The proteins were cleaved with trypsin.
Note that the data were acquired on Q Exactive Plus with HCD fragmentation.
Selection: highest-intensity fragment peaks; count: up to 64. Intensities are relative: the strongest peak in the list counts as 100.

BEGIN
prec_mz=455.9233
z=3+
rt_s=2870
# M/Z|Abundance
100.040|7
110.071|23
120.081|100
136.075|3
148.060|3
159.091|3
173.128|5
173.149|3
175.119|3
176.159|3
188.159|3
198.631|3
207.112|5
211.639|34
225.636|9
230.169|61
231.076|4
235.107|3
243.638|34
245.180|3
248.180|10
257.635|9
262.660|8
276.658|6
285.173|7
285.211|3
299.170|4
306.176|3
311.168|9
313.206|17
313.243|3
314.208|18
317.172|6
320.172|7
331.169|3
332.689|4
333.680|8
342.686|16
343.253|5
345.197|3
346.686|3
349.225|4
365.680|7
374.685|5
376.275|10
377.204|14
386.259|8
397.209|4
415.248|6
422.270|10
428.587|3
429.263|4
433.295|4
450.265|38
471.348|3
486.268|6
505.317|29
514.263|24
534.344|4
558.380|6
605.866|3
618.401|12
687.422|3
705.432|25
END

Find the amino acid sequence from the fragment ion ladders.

The neutral mass calculated from the precursor m/z 455.9233 and charge 3+ is 1364.748 Da.

Here is the y series, read from the C-terminus and starting from water plus a proton (19.018):
y1 148.060: +129.042 = E
y2 505.317: +357.257 = K(+229.16)
y3 618.401: +113.084 = L/I
y4 705.432: +87.031 = S
The gap from the last y ion to the whole peptide (MH+) is 660.32, which corresponds to residues left unassigned

b series from the N-terminal end, starting value H+ (1.007):
b1 377.204: +376.197 = M(+15.99) with the terminal +229.16
b2 514.263: +137.059 = H

From b 514.263, y 705.432 and the neutral mass: 147.07 = F

Result: (tmt)-M(ox)HFSLK(tmt)E, 1364.753 Da (calculated). Caveat: nothing in these steps tells L from I.

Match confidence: high
Identified fragments: imm. H (110.071); imm. F (120.081); y1 (148.060); intact tag (230.169); b2^2 (257.635); b3^2 (331.169); b4-18^2 (365.680); b4^2 (374.685); b1 (377.204); b2-64 (450.265); a2 (486.268); y2 (505.317); b2 (514.263); int(SLK(tmt)) (558.380); y3 (618.401); y4-18 (687.422); y4 (705.432)